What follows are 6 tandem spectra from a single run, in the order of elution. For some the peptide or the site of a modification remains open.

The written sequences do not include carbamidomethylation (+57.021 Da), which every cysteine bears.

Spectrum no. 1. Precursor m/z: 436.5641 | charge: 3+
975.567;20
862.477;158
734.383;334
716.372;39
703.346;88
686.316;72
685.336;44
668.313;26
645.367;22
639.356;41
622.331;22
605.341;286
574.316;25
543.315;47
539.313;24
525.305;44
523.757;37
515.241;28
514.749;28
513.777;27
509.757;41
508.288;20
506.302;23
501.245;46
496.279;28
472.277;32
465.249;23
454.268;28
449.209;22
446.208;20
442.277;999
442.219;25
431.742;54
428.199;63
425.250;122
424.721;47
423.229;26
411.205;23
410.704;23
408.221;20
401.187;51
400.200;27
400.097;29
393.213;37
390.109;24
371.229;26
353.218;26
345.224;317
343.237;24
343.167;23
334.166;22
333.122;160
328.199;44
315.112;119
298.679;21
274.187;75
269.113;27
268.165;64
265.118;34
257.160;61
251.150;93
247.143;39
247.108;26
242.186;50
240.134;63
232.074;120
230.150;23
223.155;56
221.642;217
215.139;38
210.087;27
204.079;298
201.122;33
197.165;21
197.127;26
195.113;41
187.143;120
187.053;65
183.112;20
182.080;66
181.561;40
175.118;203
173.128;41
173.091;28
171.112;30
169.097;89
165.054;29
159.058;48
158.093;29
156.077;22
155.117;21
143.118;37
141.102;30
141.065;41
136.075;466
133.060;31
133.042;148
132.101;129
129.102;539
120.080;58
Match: CATLKEYPAVR 90%
Explained peaks: a1 (133.042); imm(Y) (136.075); PA-CO internal (141.102); AV-CO internal (143.118); y1-NH3 (158.093); PA internal (169.097); AV internal (171.112); AT internal (173.091); y1 (175.118); TL-CO internal (187.143); TL-H2O internal (197.127); a2 (204.079); TL internal (215.139); y4²⁺ (221.642); b2 (232.074); LK internal (242.186); y2-NH3 (257.160); PAV internal (268.165); y2 (274.187); b3-H2O (315.112); y3-NH3 (328.199); b3 (333.122); b6-H2O²⁺ (343.167); y3 (345.224); LKE-H2O internal (353.218); LKE internal (371.229); y7-NH3²⁺ (423.229); y4-NH3 (425.250); b4-H2O (428.199); y7²⁺ (431.742); y4 (442.277); b4 (446.208); TLKE internal (472.277); y5 (605.341); b6-H2O (685.336); b6-NH3 (686.316); b6 (703.346); y6-H2O (716.372); y6 (734.383); y7 (862.477); y8 (975.567)

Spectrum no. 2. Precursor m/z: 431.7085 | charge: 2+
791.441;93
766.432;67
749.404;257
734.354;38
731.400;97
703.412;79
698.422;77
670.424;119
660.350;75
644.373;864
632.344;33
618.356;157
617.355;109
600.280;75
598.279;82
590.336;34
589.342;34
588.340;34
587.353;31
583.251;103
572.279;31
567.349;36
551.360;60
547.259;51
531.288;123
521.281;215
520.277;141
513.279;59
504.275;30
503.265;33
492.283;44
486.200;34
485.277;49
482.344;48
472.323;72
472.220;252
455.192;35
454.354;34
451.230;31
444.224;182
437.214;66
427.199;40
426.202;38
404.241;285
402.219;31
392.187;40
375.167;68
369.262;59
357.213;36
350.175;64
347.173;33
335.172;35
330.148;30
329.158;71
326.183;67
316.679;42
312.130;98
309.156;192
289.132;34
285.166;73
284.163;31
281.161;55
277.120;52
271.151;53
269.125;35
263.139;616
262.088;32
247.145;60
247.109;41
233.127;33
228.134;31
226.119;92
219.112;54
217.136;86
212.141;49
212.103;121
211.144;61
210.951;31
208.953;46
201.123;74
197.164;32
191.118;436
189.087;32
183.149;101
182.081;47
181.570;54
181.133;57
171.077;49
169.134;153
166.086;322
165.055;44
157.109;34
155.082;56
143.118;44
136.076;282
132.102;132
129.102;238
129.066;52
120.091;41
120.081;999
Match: AGPPNYPF 70%
Explained peaks: imm(F) (120.081); b2 (129.066); imm(Y) (136.076); y1 (166.086); b3 (226.119); y2 (263.139); PPN internal (309.156); PNY internal (375.167); y3 (426.202); b5 (437.214); PPNY internal (472.220); a6 (572.279); b6-NH3 (583.251); b6 (600.280); y6 (734.354)
Probable second peptide in the scan: AFGDRIAL/2 at m/z 431.74, with y1 (132.102); b2 (219.112); y4 (472.323); b5 (547.259); y5 (587.353); y6 (644.373); b6 (660.350); y7 (791.441)

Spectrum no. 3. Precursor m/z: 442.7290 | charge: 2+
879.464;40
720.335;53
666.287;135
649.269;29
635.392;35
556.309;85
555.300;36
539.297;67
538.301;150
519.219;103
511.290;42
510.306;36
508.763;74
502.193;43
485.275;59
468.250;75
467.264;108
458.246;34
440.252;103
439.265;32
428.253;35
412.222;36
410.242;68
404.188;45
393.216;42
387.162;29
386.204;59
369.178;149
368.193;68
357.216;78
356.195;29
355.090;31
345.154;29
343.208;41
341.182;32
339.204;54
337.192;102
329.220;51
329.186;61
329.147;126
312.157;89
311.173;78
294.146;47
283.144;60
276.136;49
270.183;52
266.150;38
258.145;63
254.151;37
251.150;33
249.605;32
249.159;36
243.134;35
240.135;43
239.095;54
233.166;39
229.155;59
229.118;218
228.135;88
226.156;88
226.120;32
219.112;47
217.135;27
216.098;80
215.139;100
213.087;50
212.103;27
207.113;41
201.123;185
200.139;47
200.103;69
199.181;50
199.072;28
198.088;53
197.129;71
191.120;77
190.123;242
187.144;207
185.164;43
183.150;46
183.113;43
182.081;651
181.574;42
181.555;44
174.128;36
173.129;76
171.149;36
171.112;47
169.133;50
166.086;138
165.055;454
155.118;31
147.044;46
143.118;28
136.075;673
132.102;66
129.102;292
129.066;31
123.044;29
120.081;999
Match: QSLGVAFY 95%
Explained peaks: imm(F) (120.081); imm(Y) (136.075); y1 (182.081); b2-H2O (198.088); b2-NH3 (199.072); b2 (216.098); GVA internal (228.135); SLG-H2O internal (240.135); SLG internal (258.145); LGV internal (270.183); b3-H2O (311.173); b3-NH3 (312.157); y2 (329.147); b3 (329.186); SLGV internal (357.216); b4-H2O (368.193); b4-NH3 (369.178); b4 (386.204); b5-H2O (467.264); b5-NH3 (468.250); b5 (485.275); b6-H2O (538.301); b6 (556.309)

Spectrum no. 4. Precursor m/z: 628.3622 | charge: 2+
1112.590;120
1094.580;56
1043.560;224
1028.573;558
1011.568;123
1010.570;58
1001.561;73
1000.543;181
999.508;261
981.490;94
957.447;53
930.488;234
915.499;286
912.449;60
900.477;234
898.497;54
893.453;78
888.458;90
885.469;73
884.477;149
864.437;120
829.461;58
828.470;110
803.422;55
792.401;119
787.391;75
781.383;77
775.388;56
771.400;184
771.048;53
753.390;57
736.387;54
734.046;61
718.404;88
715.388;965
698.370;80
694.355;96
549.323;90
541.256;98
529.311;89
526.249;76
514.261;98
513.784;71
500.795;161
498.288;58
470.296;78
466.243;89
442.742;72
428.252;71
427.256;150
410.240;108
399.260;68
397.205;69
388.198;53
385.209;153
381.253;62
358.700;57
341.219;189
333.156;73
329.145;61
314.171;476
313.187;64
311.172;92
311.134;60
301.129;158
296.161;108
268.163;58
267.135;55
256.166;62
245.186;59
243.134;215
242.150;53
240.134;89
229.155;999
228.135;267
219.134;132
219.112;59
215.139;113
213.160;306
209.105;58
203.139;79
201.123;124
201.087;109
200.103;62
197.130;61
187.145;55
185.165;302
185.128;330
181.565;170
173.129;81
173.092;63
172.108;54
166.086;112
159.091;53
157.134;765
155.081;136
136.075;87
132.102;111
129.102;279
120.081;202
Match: LVQSLPGISRW 85%
Explained peaks: imm(W) (159.091); a2 (185.165); b2 (213.160); b3 (341.219); b4-H2O (410.240); b4 (428.252); y6-NH3 (698.370); y6 (715.388); y7 (828.470); y8 (915.499); y9 (1043.560)

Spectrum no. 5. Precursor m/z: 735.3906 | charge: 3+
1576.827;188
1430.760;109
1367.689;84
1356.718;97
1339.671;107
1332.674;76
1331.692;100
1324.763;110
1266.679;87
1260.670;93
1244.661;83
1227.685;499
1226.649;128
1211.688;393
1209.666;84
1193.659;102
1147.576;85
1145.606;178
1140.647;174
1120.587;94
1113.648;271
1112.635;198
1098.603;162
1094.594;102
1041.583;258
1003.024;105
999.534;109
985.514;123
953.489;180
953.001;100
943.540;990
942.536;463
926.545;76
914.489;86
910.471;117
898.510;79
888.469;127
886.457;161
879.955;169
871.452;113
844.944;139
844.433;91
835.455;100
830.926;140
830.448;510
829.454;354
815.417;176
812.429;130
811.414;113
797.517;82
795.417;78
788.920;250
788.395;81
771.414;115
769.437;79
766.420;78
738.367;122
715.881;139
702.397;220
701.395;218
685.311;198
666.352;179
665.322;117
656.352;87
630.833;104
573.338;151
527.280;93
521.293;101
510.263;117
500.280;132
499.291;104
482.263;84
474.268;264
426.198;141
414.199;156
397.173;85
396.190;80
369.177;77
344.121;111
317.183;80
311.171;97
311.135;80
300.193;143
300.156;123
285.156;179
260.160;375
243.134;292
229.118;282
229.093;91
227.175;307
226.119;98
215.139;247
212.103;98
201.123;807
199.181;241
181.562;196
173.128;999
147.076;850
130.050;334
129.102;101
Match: VEAQPNVDKLVEDHLAVQSL 85%
Explained peaks: a2 (201.123); b2 (229.118); b3 (300.156); y5-H2O (499.291); y5-NH3 (500.280); b7 (738.367); b15²⁺ (844.433); b16-NH3²⁺ (871.452); b16²⁺ (879.955); y17²⁺ (953.001); b10 (1094.594); b11 (1193.659)
Probable second peptide in the scan: IENGIIQQVGREL/2 at m/z 734.91, with b2 (243.134); b4 (414.199); y4 (474.268); b5 (527.280); y5 (573.338); y6 (701.395); y7 (829.454); y8 (942.536); y10 (1112.635)

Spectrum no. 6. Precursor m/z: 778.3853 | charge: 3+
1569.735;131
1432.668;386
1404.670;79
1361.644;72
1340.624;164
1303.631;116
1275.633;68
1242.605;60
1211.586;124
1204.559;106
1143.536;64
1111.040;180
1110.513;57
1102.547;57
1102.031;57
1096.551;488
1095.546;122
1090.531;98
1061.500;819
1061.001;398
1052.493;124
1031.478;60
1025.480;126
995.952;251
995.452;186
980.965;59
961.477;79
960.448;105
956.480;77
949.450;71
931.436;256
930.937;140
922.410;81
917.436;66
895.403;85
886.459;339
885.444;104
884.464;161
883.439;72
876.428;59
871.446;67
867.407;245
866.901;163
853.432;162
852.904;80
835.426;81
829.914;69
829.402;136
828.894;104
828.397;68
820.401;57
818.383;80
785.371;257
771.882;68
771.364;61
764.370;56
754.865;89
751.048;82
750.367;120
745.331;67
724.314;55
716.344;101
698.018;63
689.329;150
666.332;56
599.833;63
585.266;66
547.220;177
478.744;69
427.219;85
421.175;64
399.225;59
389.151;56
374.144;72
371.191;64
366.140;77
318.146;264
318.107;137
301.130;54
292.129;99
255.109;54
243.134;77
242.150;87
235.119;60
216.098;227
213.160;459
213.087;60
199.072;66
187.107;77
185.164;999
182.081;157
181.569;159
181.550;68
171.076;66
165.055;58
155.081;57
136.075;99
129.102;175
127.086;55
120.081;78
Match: IVAGGYDERVLENVEHYQEL 90%
Explained peaks: imm(Y) (136.075); a2 (185.164); b2 (213.160); y2-H2O (243.134); y3-H2O (371.191); YQE internal (421.175); y5 (689.329); y13-H2O²⁺ (820.401); y13²⁺ (829.402); y7 (917.436); b9 (961.477); y17²⁺ (1025.480); y8 (1031.478); y18-NH3²⁺ (1052.493); y18²⁺ (1061.001); y18²⁺+i (1061.500); y19-NH3²⁺ (1102.031)

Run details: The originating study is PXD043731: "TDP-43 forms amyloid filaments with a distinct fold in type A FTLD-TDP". The sample was prepared from Homo sapiens. Protease: chymotrypsin. Acquired on Orbitrap Eclipse with HCD.